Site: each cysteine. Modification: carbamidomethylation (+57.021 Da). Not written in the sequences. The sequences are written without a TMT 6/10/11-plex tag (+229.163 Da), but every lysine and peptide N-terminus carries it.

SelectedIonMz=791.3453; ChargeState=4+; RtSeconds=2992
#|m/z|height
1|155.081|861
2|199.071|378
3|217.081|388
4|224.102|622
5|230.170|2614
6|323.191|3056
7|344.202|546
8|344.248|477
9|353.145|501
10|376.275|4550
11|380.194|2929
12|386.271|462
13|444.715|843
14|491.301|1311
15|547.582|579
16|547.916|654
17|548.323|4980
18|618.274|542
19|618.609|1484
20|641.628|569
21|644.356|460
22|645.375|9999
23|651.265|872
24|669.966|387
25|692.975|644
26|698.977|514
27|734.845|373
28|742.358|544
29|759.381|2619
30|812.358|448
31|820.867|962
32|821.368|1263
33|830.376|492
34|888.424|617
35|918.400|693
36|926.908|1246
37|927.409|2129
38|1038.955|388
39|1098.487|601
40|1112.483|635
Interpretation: REEDEPEERS(ph)GDET(ph)PGSEVPGDK [0.75] or REEDEPEERS(ph)GDETPGS(ph)EVPGDK [0.25]
The peaks do not settle the modification site.
Protein: Heterogeneous nuclear ribonucleoprotein U-like protein 2 (HNRNPUL2, Q1KMD3)
Protein's organism: Homo sapiens
Precursor neutral mass: 3161.352 Da
Ions assigned under the best match:
155.081: internal PG
199.071: internal SE-H2O
217.081: internal SE
230.170: whole tag
323.191: y4^2
376.275: y1
380.194: b4^2
386.271: b1
444.715: b5^2
491.301: y2
548.323: y3
644.356: b3
645.375: y4
734.845: b10-H3PO4^2
742.358: b4-NH3
759.381: b4
820.867: b12-H3PO4^2
821.368: b12-H3PO4^2 iso1
888.424: b5

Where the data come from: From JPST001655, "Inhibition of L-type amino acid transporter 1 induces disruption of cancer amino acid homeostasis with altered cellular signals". The sample was obtained from Homo sapiens. Phosphoproteomics of three human biliary tract cancer cell lines treated briefly with the LAT1 inhibitor JPH203 versus untreated controls. Cells were treated for 15 or 30 minutes to find immediate phosphorylation signaling changes. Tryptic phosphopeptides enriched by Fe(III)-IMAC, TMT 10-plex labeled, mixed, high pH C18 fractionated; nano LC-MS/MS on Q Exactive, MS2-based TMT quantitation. Experimental condition: material: biliary tract cancer cells; strain: KKU-100; time: 15 min; extract: Fe(III)-IMAC phosphopeptide enrichment. Digest: trypsin. Spectrometer: Q Exactive.